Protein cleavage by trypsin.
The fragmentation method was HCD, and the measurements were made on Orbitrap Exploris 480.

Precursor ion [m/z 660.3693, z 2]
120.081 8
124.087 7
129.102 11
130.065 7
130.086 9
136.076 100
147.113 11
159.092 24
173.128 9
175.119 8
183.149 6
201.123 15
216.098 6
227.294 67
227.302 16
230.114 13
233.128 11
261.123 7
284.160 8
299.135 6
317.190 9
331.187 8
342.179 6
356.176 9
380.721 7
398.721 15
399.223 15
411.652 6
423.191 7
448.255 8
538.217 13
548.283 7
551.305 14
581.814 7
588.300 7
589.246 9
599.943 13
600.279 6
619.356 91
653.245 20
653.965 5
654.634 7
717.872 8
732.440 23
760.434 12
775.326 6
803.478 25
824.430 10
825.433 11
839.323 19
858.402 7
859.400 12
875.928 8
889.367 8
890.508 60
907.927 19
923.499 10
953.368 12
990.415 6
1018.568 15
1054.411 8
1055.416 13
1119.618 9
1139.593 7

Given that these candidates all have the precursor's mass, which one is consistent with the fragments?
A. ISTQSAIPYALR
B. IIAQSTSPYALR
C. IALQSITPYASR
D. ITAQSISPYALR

Candidate A: ISTQSAIPYALR. b and y ions with a match: 9 for A, 2 for B, 1 for C and 2 for D.

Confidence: very high, 99%
Fragment annotation:
mz,ion
136.076,imm(Y)
173.128,a2
175.119,y1
201.123,b2
216.098,int(QS)
230.114,int(TQ)
233.128,int(PY-CO)
261.123,int(PY)
284.160,b3-H2O
551.305,y10-H2O++
588.300,b6
619.356,y5
732.440,y6
803.478,y7
890.508,y8
1018.568,y9
1119.618,y10